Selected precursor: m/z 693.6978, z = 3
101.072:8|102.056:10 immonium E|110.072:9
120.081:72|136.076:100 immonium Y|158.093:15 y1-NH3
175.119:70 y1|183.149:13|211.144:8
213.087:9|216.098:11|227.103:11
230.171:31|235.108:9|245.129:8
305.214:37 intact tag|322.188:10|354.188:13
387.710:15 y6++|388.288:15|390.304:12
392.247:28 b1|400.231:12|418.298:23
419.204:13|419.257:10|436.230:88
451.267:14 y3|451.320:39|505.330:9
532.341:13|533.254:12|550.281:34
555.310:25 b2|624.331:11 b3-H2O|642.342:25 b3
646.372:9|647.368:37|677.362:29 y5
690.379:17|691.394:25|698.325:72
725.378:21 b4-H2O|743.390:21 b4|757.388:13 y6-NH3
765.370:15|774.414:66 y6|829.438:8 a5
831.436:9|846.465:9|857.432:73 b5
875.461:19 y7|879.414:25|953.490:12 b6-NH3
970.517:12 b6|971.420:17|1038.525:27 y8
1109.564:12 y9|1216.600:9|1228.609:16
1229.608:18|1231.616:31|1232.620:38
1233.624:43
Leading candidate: [+304.2071]-SYSTNLAYTPPEYLR, probability 99%
Modified residues: a TMTpro tag on the N-terminus; Calculated monoisotopic mass: 2078.0645 Da; Backbone bonds with an ion: 12 of 14; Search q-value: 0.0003

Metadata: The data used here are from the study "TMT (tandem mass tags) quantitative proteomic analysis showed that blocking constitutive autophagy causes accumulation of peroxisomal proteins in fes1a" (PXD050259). Species: Arabidopsis thaliana. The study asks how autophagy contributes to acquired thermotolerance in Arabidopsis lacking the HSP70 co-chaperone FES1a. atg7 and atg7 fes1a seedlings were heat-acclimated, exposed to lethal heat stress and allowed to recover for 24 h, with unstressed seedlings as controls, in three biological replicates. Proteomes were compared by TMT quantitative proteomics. Sample conditions: material: seedlings; medium: MS solid medium. The peptides come from proteins digested with trypsin. The instrument was Q Exactive HF, and the fragmentation method was HCD.